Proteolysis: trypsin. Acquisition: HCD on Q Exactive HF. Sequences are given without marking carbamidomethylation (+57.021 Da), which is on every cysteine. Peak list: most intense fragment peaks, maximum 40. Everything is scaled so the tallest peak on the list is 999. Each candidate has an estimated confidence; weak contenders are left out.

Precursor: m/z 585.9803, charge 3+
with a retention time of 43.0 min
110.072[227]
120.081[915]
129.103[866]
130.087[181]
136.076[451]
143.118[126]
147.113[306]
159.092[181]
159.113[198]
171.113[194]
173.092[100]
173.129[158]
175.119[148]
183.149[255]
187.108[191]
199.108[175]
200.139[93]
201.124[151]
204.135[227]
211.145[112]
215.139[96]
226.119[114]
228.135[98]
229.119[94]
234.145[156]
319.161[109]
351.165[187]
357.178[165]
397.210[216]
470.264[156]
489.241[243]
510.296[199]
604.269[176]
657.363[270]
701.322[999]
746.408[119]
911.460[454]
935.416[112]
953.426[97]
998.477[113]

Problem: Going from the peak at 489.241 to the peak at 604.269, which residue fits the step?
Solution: The spacing comes out at 115.028. That corresponds to aspartate (D), residue mass 115.027.

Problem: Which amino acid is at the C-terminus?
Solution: Arginine, symbol R.

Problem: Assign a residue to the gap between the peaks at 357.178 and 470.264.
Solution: Observed difference: 113.086. Matching residue: leucine or isoleucine (L/I). Residue mass: 113.084.

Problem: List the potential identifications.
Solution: LDQLIYVPLPDENAR
Probability: 0.99
Not ruled out: none

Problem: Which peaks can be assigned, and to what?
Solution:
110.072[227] [?]
120.081[915] [?]
129.103[866] [?]
130.087[181] [?]
136.076[451] [imm Y]
143.118[126] [?]
147.113[306] [?]
159.092[181] [?]
159.113[198] [?]
171.113[194] [?]
173.092[100] [?]
173.129[158] [?]
175.119[148] [y1]
183.149[255] [?]
187.108[191] [?]
199.108[175] [?]
200.139[93] [?]
201.124[151] [a2]
204.135[227] [?]
211.145[112] [?]
215.139[96] [?]
226.119[114] [?]
228.135[98] [?]
229.119[94] [b2]
234.145[156] [?]
319.161[109] [?]
351.165[187] [y6++]
357.178[165] [b3]
397.210[216] [?]
470.264[156] [b4]
489.241[243] [y4]
510.296[199] [?]
604.269[176] [y5]
657.363[270] [?]
701.322[999] [y6]
746.408[119] [b6]
911.460[454] [y8]
935.416[112] [?]
953.426[97] [?]
998.477[113] [?]

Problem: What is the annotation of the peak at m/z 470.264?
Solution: m/z 470.264: b4, the first 4 residues (LDQL), charge 1+.

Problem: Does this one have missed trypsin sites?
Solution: No site was missed.

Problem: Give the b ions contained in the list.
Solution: b2, b3, b4 and b6.